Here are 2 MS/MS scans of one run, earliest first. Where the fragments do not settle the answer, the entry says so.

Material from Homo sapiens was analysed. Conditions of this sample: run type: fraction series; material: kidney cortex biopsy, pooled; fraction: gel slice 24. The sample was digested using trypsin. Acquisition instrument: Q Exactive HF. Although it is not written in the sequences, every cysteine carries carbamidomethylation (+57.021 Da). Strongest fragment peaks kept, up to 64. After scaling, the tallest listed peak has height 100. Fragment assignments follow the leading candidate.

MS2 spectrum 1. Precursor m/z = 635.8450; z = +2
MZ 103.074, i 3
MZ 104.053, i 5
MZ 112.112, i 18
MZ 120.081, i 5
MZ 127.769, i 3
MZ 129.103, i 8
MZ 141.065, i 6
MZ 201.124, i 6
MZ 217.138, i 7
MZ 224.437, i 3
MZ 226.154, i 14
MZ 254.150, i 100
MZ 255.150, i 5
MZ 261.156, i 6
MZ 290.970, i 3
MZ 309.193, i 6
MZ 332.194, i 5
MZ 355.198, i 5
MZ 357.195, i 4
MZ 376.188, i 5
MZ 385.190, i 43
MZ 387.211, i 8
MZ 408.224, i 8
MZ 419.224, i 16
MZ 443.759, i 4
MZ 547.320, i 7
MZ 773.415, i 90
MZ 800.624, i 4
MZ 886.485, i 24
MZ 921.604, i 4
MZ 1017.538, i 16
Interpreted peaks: Imm-M (104.053), y1-H2O (129.103), b2 (141.065), a3 (226.154), b3 (254.150), y3 (332.194), int. PEK (355.198), a4 (357.195), b4 (385.190), y7 2+ (387.211), y4 (419.224), y5 (547.320), y7 (773.415), y9 (1017.538)
Best candidate: [Delta:H(2)C(2)]-GGIMLPEKSQGK 90%

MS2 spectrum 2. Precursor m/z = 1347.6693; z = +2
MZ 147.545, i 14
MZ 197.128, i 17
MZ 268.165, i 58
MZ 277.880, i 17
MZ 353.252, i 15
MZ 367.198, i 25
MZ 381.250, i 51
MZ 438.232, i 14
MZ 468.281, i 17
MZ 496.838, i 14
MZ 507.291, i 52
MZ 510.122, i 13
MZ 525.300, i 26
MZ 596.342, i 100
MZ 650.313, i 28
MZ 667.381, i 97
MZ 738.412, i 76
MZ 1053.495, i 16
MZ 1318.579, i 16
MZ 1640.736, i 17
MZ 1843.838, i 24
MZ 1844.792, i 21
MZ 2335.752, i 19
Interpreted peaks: b2 (197.128), b3 (268.165), a4 (353.252), y3 (367.198), b4 (381.250), y4 (438.232), b5 (468.281), b6-H2O (507.291), b6 (525.300), b7 (596.342), y6 (650.313), b8 (667.381), b9 (738.412), y10 (1053.495), y18 (1843.838)
Best candidate: [Delta:H(2)C(2)]-LGALSGAAALGFASYGAHGAQFPDAYGK 40%